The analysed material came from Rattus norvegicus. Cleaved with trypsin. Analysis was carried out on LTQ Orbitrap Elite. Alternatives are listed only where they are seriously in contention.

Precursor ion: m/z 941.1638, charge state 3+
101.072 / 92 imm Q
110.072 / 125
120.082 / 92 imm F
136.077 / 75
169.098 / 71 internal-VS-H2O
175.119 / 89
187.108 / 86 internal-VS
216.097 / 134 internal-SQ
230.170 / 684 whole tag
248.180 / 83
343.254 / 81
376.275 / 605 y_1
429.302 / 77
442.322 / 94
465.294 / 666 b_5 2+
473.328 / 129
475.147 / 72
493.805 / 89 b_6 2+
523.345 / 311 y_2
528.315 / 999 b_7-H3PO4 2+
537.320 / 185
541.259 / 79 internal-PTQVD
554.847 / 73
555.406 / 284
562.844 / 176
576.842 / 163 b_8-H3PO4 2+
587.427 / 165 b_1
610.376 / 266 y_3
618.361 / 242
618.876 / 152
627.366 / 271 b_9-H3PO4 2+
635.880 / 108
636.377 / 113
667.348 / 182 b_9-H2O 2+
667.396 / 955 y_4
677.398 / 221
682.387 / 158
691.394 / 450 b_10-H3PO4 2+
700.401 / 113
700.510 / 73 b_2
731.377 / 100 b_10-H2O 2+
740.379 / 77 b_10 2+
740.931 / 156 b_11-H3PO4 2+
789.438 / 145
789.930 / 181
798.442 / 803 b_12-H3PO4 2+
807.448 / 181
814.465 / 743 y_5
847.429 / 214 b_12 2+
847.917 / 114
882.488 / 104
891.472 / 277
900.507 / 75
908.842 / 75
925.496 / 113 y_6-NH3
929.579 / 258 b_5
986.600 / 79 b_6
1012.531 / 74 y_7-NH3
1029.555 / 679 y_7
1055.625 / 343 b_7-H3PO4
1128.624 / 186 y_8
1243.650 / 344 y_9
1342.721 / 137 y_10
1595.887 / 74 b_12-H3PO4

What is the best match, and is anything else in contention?
[TMT6plex]-K[TMT6plex]LGGDGS[Phospho]PTQVDVSQFGSFK[TMT6plex] (confident)